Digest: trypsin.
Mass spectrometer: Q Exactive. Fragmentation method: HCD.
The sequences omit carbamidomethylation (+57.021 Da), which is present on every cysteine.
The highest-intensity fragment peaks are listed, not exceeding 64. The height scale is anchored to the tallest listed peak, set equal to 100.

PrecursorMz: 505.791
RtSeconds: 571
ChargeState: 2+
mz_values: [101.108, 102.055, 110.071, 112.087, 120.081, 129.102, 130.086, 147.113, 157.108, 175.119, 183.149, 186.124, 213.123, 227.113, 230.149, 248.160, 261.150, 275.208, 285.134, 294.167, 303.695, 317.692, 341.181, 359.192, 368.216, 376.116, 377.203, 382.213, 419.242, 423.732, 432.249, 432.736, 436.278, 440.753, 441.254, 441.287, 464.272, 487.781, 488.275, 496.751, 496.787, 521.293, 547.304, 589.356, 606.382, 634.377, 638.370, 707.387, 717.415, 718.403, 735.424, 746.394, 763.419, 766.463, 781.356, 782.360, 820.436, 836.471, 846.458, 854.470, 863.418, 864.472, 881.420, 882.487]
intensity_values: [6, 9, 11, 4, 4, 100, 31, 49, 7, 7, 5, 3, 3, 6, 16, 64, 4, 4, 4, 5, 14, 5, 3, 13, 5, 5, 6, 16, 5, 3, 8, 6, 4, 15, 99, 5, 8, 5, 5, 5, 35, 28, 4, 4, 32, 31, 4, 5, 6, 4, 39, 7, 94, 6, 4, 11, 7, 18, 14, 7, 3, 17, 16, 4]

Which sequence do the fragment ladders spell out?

Precursor record: m/z 505.791 | charge 2+ | neutral mass 1009.567 Da.

y ladder, read from the C-terminal end, beginning with water plus a proton (19.018):
y1 147.113: +128.095 = K
y2 248.160: +101.047 = T
y3 377.203: +129.043 = E
y5 547.304: +170.101 = tentatively A + V, or G + L/I, order unknown
y7 717.415: +170.111 = tentatively A + V, or G + L/I, order unknown
y8 854.470: +137.055 = H
Between the last y ion and the whole peptide (MH+): 156.10 = R

b ladder, starting at 1.007 for a proton, read from the N-terminus:
b2 294.167: +293.160 = tentatively H + R, order unknown
b4 464.272: +170.105 = tentatively A + V, or G + L/I, order unknown
b5 521.293: +57.021 = G
b6 634.377: +113.084 = L/I
b7 763.419: +129.042 = E
b8 864.472: +101.053 = T
Remaining mass between the last b ion and MH+ - H2O: 128.09 = K

These singly charged ions give only part of the sequence: RH{170.105}GLETK. Read L as L or I.

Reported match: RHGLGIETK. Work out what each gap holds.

Gap 170.105 -> GL (170.106)
The whole peptide comes to 1009.567 Da, against 1009.567 measured.

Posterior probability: 99%
What each peak is: [(101.108, "K immonium"), (102.055, "E immonium"), (110.071, "H immonium"), (112.087, "R-NH3 immonium"), (129.102, "y1-H2O"), (130.086, "y1-NH3"), (147.113, "y1"), (230.149, "y2-H2O"), (248.160, "y2"), (261.150, "b5++"), (294.167, "b2"), (317.692, "b6++"), (359.192, "y3-H2O"), (377.203, "y3"), (382.213, "b7++"), (423.732, "b8-H2O++"), (432.736, "b8++"), (436.278, "a4"), (464.272, "b4"), (496.787, "prec-H2O++"), (521.293, "b5"), (547.304, "y5"), (606.382, "a6"), (634.377, "b6"), (717.415, "y7"), (735.424, "a7"), (746.394, "b7-NH3"), (763.419, "b7"), (836.471, "a8"), (846.458, "b8-H2O"), (854.470, "y8"), (864.472, "b8")]